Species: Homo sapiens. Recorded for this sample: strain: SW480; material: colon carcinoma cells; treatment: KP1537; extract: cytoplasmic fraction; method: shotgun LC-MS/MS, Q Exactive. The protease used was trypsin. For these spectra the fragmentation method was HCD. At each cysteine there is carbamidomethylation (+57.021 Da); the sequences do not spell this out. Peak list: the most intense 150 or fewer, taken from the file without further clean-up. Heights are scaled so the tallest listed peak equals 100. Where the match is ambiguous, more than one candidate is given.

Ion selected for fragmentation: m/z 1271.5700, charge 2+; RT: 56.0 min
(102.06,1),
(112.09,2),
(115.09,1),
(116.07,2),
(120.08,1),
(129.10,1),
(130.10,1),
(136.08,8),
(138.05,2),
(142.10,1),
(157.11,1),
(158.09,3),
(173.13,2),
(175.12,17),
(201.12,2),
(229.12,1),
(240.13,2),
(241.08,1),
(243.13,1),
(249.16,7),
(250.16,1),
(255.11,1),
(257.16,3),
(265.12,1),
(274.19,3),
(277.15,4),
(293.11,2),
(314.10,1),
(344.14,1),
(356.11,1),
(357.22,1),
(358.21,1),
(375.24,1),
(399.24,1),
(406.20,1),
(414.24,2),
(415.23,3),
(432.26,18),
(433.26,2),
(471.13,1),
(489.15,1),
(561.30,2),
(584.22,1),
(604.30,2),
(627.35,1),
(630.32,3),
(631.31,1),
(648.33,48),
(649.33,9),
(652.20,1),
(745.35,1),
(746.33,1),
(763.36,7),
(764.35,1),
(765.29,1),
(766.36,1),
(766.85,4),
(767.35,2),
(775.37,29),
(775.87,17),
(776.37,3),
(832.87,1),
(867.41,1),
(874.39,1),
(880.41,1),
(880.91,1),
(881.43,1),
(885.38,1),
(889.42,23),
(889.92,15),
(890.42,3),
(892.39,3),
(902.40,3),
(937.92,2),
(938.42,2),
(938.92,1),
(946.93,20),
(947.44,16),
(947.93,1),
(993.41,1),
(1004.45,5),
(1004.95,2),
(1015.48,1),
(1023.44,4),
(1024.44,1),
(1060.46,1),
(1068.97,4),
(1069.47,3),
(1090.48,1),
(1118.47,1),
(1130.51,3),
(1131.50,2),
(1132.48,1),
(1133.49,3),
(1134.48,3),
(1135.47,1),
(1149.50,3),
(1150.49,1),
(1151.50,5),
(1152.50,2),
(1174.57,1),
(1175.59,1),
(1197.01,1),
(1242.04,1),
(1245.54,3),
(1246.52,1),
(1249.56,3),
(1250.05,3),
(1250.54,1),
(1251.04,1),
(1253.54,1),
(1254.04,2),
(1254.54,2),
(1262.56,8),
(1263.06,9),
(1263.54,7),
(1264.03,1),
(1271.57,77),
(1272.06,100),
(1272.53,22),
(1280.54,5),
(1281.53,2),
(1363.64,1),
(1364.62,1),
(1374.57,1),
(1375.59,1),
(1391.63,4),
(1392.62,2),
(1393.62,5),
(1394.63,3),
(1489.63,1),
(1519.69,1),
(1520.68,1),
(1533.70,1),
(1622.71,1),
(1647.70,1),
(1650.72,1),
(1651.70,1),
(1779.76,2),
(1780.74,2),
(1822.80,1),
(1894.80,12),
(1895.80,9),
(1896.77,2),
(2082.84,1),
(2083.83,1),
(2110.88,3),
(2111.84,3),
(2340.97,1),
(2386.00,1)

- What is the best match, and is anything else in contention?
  {"LYEEDDLDRLEQMEDSEGTVR": "99%"}

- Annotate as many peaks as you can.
  m/z 648.33: y6+
m/z 775.37: y13++
m/z 889.42: y15++
m/z 946.93: y16++
m/z 432.26: y4+
m/z 175.12: y1+
m/z 775.87: y13++ 13C
m/z 947.44: y16++ 13C
m/z 889.92: y15++ 13C
m/z 1894.80: b15+
m/z 1895.80: b15+ 13C
m/z 649.33: y6+ 13C
m/z 1263.06: prec-H2O++ 13C
m/z 136.08: imm(Y)
m/z 1262.56: prec-H2O++
m/z 763.36: y7+
m/z 249.16: a2+
m/z 1393.62: y12+
m/z 1004.45: y17++
m/z 1151.50: y10+
m/z 1280.54: y11+
m/z 1391.63: b11+
m/z 277.15: b2+
m/z 766.85: y13-NH3++
m/z 1023.44: y9+
m/z 1068.97: y18++
m/z 1134.48: y10-NH3+
m/z 1069.47: y18++ 13C
m/z 158.09: y1-NH3+
m/z 274.19: y2+
m/z 776.37: y13++ 13C2
m/z 257.16: y2-NH3+
m/z 1133.49: y19++
m/z 630.32: y6-H2O+
m/z 892.39: y8+
m/z 1149.50: b9+
m/z 415.23: y4-NH3+
m/z 2110.88: b17+
m/z 1394.63: y12+ 13C
m/z 890.42: y15++ 13C2
m/z 1152.50: y10+ 13C
m/z 1004.95: y17++ 13C
m/z 1779.76: b14+
m/z 433.26: y4+ 13C
m/z 938.42: y16-H2O++ 13C
m/z 173.13: internal TV-CO
m/z 1131.50: b9-H2O+
m/z 112.09: imm(R-NH3)
m/z 293.11: internal YE
m/z 561.30: y5+
m/z 767.35: y13-NH3++ 13C
m/z 1392.62: b11+ 13C
m/z 201.12: internal TV
m/z 414.24: y4-H2O+
m/z 937.92: y16-H2O++
m/z 375.24: y3+
m/z 157.11: y1-H2O+
m/z 766.36: y13-H2O++
m/z 1375.59: y12-H2O+
m/z 406.20: b3+
m/z 1363.64: a11+
m/z 229.12: internal DL
m/z 764.35: y7+ 13C
m/z 631.31: y6-NH3+
m/z 880.91: y15-NH3++
m/z 1060.46: y18-NH3++
m/z 938.92: y16-H2O++ 13C2
m/z 746.33: y7-NH3+
m/z 1519.69: b12+
m/z 745.35: y7-H2O+
m/z 344.14: internal DDL
m/z 993.41: b8+
m/z 102.06: imm(E)
m/z 880.41: y15-H2O++
m/z 1024.44: y9+ 13C
m/z 265.12: internal YE-CO
m/z 874.39: y8-H2O+
m/z 765.29: b6+
m/z 357.22: y3-H2O+
m/z 489.15: internal EEDD
m/z 1135.47: y10-NH3+ 13C
m/z 1132.48: b9-NH3+
m/z 1650.72: b13+
m/z 832.87: y14++
m/z 243.13: internal LE
m/z 250.16: a2+ 13C
m/z 399.24: internal RLE
m/z 358.21: y3-NH3+
m/z 1520.68: b12+ 13C

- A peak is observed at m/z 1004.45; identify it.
  That's y17++ at m/z 1004.45, in other words the last 17 residues (DDLDRLEQMEDSEGTVR), charge 2+.

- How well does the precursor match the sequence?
  Error +3.0 ppm vs. calculated m/z 1271.5661.